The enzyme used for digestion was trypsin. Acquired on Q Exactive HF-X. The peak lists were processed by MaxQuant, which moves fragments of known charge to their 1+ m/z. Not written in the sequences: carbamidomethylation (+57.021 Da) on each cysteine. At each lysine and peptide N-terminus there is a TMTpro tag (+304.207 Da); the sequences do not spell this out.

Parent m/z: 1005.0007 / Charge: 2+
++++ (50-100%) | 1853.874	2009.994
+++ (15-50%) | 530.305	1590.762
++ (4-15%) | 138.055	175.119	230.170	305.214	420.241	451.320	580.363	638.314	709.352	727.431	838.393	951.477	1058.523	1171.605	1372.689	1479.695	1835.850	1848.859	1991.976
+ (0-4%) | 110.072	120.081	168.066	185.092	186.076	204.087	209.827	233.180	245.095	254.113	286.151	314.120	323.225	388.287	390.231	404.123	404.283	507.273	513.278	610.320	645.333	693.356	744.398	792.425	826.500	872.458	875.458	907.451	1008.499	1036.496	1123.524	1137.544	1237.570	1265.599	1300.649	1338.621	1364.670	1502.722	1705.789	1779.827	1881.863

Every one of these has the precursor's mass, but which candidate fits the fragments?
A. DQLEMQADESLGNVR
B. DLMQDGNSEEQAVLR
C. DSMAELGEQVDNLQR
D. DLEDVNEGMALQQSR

C; DSMAELGEQVDNLQR.

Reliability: firm, 99%
Fragment matches:
y4: 530.305
b1: 420.241
b5: 838.393
y9: 1058.523
y10: 1171.605
y1: 175.119
b4: 709.352
b6: 951.477
b11: 1479.695
b3: 638.314
whole tag: 305.214
y7: 872.458
b8: 1137.544
b2: 507.273
b9: 1265.599
b7: 1008.499
y11: 1300.649
y13: 1502.722
y5: 645.333
y2-NH3: 286.151
y4-NH3: 513.278
b10: 1364.670
y6: 744.398
a3: 610.320